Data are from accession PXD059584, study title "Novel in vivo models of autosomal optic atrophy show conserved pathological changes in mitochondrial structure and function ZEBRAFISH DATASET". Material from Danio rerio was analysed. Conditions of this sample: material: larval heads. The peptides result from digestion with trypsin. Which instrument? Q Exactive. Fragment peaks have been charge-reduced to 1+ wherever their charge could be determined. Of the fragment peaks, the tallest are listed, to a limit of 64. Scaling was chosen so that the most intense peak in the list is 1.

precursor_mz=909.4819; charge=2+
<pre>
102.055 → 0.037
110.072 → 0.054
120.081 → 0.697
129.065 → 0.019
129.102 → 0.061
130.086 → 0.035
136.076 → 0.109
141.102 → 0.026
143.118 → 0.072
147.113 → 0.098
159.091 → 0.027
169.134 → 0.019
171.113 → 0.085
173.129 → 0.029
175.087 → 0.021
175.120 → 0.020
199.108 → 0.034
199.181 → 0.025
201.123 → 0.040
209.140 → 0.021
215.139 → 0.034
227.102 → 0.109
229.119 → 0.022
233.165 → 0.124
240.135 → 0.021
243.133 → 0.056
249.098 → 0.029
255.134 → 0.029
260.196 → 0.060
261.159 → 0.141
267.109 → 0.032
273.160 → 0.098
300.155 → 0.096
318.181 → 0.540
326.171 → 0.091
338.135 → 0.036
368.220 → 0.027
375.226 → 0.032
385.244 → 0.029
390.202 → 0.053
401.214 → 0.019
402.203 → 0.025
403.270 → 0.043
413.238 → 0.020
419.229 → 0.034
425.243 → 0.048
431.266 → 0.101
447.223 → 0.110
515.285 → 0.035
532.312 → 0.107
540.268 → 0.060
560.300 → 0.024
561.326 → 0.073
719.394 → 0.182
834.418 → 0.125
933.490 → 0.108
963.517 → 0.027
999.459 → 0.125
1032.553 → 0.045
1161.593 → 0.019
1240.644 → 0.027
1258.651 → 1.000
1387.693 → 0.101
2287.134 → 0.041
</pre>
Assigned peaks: 147.113 is y1, 260.196 is y2, 375.226 is y3, 561.326 is y5, 719.394 is y7, 834.418 is y8, 933.490 is y9, 1032.553 is y10, 1161.593 is y11, 1258.651 is y12, 1387.693 is y13, 171.113 is b2, 318.181 is b3, 431.266 is b4, 129.102 is y1-H2O, 130.086 is y1-NH3, 1240.644 is y12-H2O, 143.118 is a2, 403.270 is a4, 199.108 is internal EP-CO, 201.123 is internal EV-CO, 215.139 is internal LE-CO, 227.102 is internal EP, 229.119 is internal EV, 233.165 is internal LF-CO, 243.133 is internal LE, 261.159 is internal LF, 326.171 is internal PEV, 390.202 is internal FLE, 425.243 is internal PEVV, 540.268 is internal PEVVD, 102.055 is imm E, 120.081 is imm F
Proposed peptides:
1) GLFLEPEVVDGTSVDLK (confidence 99%)
Modifications: none; Molecular formula: C82H132N18O28; Calculated monoisotopic mass: 1816.9458 Da; Error: +1.9 ppm; Share of listed intensity explained: 77%; Bond coverage: 13 of 16; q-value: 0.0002; Precursor neutral mass: 1816.949 Da